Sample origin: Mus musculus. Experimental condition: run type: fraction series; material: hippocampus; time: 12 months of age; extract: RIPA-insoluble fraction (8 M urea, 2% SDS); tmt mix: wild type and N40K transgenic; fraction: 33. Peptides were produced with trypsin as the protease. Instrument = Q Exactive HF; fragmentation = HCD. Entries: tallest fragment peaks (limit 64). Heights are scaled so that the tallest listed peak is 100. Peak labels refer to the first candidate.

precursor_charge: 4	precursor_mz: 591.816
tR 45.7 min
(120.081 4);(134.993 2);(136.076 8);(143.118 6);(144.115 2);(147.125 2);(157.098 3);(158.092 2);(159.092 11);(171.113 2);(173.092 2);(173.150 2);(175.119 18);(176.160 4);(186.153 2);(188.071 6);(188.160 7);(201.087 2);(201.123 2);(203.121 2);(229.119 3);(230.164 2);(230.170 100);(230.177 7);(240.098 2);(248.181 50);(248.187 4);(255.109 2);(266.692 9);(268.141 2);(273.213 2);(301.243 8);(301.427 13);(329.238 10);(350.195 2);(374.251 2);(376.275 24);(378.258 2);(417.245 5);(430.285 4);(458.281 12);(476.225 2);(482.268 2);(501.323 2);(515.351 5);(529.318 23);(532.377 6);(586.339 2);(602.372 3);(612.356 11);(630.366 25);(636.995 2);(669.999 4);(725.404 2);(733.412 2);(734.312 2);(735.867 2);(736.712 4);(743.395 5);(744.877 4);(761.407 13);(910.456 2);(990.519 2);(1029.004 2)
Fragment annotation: 376.275 (y1); 532.377 (y2); 266.692 (y2++); 417.245 (y4++); 329.238 (b1); 458.281 (b2); 529.318 (b3); 630.366 (b4); 761.407 (b5); 515.351 (y2-NH3); 612.356 (b4-H2O); 743.395 (b5-H2O); 301.243 (a1); 430.285 (a2); 501.323 (a3); 602.372 (a4); 733.412 (a5); 159.092 (Imm-W); 230.170 (whole tag)
Candidates: {"(tmt)-VEATMVEQREEWDRK(tmt)": "99%"}
Formula: C96[13C]8H168N26[15N]2O32S
Explained intensity: 58%
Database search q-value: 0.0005
Organism: Mus musculus
Precursor neutral mass: 2363.235 Da
Stretches of unproven order: V6-E11, W12-D13